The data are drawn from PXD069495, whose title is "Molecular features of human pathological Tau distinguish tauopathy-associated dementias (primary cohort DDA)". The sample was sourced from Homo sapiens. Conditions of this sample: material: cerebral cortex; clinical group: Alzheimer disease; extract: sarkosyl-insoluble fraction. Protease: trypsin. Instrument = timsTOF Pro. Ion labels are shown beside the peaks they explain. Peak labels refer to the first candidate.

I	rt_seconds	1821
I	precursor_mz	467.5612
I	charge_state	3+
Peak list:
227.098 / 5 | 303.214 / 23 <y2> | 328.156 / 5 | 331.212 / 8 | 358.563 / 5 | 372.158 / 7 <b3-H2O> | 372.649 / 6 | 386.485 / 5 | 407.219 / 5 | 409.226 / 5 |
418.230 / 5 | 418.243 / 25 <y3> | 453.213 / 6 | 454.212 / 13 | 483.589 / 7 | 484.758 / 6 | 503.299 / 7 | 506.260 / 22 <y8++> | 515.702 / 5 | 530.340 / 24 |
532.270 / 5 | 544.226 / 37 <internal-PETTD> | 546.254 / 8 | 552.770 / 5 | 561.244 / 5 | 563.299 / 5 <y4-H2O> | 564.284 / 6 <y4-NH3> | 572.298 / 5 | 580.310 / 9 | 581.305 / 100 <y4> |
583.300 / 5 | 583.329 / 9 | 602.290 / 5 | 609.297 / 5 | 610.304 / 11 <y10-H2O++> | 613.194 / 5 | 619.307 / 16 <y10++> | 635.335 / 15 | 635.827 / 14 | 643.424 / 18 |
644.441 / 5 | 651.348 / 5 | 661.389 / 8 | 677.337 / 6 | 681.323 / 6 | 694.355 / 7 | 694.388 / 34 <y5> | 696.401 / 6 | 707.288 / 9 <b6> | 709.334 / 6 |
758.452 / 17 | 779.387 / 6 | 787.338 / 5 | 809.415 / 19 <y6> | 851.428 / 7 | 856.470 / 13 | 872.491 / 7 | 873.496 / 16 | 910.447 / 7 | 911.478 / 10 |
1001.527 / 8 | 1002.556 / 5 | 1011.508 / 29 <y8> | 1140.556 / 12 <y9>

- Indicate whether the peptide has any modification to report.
  No, there is none to report.

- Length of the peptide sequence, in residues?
  11 residues.

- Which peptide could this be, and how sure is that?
  YPETTDIYDRK
Estimated confidence: secure, 99%

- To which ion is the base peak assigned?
  The peak at m/z 581.305 is assigned to y4, which represents the last 4 residues (YDRK), charge 1+.

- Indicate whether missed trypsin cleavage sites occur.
  Missed cleavage count: 1; located after R10.

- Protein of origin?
  Ras GTPase-activating-like protein IQGAP1 (IQGAP1, P46940), residues 133 to 143.